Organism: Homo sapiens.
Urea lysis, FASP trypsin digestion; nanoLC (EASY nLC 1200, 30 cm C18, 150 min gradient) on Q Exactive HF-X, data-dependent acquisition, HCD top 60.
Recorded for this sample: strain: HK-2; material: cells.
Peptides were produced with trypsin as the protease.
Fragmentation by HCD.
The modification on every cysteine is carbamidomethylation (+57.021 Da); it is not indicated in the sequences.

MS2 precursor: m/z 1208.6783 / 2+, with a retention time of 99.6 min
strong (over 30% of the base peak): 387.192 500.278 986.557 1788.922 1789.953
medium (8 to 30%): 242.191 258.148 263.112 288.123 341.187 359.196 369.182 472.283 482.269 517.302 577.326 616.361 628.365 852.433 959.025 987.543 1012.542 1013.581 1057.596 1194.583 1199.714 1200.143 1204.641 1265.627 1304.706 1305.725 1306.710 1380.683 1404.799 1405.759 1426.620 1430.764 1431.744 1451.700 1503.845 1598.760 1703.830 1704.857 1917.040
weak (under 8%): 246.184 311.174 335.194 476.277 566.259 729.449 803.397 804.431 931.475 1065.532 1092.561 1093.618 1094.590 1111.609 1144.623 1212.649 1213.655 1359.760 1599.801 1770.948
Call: ETGVLKPGMVVTFAPVNVTTEVK, 0.99
Mods: none
Chemical formula: C109H182N26O33S
Share of listed intensity explained: 51%
Cleavages seen: 14 of 22
Peptide ends: one end was not made by the enzyme
Residues whose order the peaks leave open: E1-T2, P7-M9, P15-V18, T20-E21, V22-K23
Matched peaks: 1788.922 y17 | 986.557 y9 | 387.192 b4 | 500.278 b5 | 369.182 b4-H2O | 1200.143 p-NH3 2+ | 1305.725 y12 | 1430.764 b14 | 1404.799 y13 | 1057.596 y10 | 482.269 b5-H2O | 959.025 y18 2+ | 577.326 y5 | 359.196 a4 | 288.123 b3 | 628.365 b6 | 1012.542 b10 | 1204.641 y11 | 1503.845 y14 | 1917.040 y18 | 246.184 y2 | 1770.948 y17-H2O | 1359.760 b13 | 476.277 y4 | 1213.655 b12 isotope | 1094.590 b11-NH3 | 1093.618 y21 2+ | 311.174 internal PVN | 1111.609 b11 | 1212.649 b12